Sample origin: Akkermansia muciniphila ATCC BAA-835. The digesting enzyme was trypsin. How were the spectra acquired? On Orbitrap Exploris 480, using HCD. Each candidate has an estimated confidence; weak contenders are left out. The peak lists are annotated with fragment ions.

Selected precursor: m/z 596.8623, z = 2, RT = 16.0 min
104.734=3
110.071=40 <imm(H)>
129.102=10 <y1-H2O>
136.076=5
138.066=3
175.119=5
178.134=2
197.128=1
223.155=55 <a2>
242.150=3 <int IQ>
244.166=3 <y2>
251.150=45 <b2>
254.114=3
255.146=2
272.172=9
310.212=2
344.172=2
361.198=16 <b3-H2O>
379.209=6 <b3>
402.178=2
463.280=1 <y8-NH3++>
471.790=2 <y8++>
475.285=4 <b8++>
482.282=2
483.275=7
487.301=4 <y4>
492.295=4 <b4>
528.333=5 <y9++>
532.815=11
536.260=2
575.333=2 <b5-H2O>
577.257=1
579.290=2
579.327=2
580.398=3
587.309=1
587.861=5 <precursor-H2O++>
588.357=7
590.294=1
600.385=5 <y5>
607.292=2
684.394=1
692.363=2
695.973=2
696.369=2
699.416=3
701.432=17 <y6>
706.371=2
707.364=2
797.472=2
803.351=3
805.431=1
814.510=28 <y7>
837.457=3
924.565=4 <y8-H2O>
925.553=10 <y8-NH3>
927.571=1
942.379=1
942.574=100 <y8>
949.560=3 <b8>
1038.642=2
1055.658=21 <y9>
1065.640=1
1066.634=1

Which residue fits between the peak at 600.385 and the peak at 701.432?
The gap comes to 101.047. The residue that fits is threonine (T), residue mass 101.048.

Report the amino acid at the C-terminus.
Lysine, written K.

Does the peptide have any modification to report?
No, none.

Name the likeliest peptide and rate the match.
HIQLTLSRPK
Est. probability: 0.99
Probably co-isolated: NGGHAVAVYNPEDETGR, 3+, precursor 595.94. Ions: y1 175.119, b6 536.260, y5 577.257, b7 607.292, y7 803.351